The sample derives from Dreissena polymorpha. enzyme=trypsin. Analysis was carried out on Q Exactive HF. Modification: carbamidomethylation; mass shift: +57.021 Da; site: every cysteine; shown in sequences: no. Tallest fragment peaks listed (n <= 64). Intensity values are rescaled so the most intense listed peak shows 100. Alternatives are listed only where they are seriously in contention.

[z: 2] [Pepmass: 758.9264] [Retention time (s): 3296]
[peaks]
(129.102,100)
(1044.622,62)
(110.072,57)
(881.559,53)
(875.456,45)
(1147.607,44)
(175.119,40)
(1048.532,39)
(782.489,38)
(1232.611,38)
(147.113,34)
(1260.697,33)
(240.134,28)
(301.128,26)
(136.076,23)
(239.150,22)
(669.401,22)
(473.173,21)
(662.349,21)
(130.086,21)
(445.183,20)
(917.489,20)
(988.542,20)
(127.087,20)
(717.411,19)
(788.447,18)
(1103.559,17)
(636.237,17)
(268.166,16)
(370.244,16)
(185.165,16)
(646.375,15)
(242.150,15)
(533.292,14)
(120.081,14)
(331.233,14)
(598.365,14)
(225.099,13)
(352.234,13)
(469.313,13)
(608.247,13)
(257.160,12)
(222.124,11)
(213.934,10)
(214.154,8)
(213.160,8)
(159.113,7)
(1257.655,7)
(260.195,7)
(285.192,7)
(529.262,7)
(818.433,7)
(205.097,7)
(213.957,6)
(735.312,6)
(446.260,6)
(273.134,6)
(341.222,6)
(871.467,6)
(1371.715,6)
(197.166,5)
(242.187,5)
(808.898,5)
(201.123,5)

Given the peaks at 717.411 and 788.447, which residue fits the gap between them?
The gap amounts to 71.036; the matching residue is alanine (A) at residue mass 71.037.

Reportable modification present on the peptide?
No modification to report.

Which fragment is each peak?
y1-H2O (129.102), y1-NH3 (130.086), y1 (147.113), b2-H2O (239.150), b2-NH3 (240.134), y2-H2O (242.187), b2 (257.160), y2 (260.195), y3 (331.233), b3-H2O (352.234), b3 (370.244), y4 (446.260), b4 (469.313), y5 (533.292), y6 (646.375), y7 (717.411), y8 (788.447), b8 (871.467), y9 (917.489), y10 (1048.532), y11 (1147.607), b12 (1257.655), y13-NH3 (1371.715)

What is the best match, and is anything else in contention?
1. KQIVMEAALSDAIK: 99%

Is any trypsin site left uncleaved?
1 altogether: after K1.

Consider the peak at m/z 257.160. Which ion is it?
What appears at m/z 257.160 is b2, namely the first 2 residues (KQ), charge 1+.

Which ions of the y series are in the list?
y1, y2, y3, y4, y5, y6, y7, y8, y9, y10 and y11.

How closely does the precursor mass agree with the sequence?
Referenced to the computed m/z of 758.9238, the error is +3.4 ppm.